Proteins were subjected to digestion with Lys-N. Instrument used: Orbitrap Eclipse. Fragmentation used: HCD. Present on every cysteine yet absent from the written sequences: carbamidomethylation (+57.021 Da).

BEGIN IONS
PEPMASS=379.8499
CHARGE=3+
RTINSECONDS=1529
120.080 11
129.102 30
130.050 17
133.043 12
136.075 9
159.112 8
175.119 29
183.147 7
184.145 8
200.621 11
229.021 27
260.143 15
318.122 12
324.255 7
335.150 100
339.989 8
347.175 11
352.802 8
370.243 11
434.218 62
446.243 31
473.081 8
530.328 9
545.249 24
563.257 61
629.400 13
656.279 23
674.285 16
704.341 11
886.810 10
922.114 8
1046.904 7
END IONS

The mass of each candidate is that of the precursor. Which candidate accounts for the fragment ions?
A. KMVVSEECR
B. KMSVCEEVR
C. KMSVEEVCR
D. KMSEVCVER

Candidate C: KMSVEEVCR.

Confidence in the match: very strong, 99%
Peak labels:
  175.119 y1
  335.150 y2
  434.218 y3
  563.257 y4
  260.143 b2
  347.175 b3
  446.243 b4
  318.122 y2-17
  545.249 y4-18
  133.043 imm C(cam)